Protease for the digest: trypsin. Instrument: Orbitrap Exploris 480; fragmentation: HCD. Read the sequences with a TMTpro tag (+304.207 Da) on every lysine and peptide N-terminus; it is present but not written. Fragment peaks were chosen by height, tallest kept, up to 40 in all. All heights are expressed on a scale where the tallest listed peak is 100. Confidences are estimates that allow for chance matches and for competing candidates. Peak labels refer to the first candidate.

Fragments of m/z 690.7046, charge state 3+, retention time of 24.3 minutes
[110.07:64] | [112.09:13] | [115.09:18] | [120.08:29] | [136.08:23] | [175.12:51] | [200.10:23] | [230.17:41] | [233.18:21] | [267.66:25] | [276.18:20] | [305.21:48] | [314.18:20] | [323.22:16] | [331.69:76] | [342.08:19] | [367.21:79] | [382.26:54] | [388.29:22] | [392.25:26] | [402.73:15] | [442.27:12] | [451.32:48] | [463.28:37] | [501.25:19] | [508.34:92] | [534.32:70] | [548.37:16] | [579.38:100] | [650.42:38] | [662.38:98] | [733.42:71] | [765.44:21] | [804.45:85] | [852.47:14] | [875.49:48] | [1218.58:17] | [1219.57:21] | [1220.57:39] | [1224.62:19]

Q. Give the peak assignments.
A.
451.32: y1
508.34: y2
579.38: y3
650.42: y4
765.44: y5
852.47: y6
392.25: b1
463.28: b2
534.32: b3
662.38: b4
733.42: b5
804.45: b6
875.49: b7
200.10: int(AQ)
305.21: tag ion

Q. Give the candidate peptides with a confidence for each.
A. SAAQAAAQTNSN[+0.9840]AAGK 99%

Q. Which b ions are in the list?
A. b1, b2, b3, b4, b5, b6 and b7.

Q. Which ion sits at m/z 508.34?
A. The annotation at m/z 508.34 is y2, which stands for the last 2 residues (GK), charge 1+.

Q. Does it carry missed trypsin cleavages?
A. The peptide contains none.